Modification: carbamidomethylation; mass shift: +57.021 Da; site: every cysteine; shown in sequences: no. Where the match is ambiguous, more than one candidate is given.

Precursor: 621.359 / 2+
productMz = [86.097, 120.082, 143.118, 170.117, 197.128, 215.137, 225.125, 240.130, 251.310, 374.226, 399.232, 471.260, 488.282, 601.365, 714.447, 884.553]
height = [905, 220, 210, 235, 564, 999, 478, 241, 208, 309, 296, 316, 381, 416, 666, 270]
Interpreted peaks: 488.282 [y_4]; 601.365 [y_5 +I]; 714.447 [y_6 +I]; 884.553 [y_8 +GI]; 471.260 [y_4-NH3]; 225.125 [b_2-H2O]; 215.137 [a_2]; 86.097 [imm L/I]
Proposed peptide: ELDGIIINNLK - highly likely
Modified residues: none
Chemical formula: C55H96N14O18
Intensity explained: 66%
Bond coverage: 4 of 10
Measured neutral mass: 1240.703 Da
Residues the ladder does not order: E1-D3, G4-I5, N8-K11

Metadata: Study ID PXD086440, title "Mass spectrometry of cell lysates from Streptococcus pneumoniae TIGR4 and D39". Organisms in this study: Streptococcus pneumoniae TIGR4 and Streptococcus pneumoniae D39. Digestion of the proteins employed trypsin. The experiment used Q Exactive HF as its mass spectrometer.